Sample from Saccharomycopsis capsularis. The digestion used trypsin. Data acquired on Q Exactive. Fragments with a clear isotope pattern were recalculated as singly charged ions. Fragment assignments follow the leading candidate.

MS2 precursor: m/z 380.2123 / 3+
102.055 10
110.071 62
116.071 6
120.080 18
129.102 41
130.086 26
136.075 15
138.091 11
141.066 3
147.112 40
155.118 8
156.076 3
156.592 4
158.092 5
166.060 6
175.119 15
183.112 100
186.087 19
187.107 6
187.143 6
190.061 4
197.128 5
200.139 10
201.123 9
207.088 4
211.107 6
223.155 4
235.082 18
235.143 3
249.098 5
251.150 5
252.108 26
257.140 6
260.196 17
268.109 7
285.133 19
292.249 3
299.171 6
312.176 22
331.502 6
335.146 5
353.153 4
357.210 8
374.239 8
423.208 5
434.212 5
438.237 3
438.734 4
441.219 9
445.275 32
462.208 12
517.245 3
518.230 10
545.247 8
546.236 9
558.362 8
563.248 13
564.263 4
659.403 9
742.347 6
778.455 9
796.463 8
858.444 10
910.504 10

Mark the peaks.
y1 147.112, y2 260.196, y3 374.239, y4 445.275, y5 558.362, y6 659.403, y7 796.463, y8 910.504, y1-H2O 129.102, y1-NH3 130.086, y3-NH3 357.210, y7-H2O 778.455, b2-H2O 211.107, b4-H2O 462.208, a1 102.055, a2 201.123, int. LAN 299.171, int. NHT-H2O 335.146, int. NHT 353.153, imm H 110.071

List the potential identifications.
{"EVNHTLANLK": "99%"}

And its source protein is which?
Alternative oxidase (DASC09_029440, A0AAV5QLL4, Saccharomycopsis crataegensis), residues 343 to 352.

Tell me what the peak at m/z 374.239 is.
Peak m/z 374.239 -> y3: the last 3 residues (NLK), charge 1+.

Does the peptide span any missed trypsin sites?
No missed cleavages.

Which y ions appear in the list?
y1, y2, y3, y4, y5, y6, y7 and y8.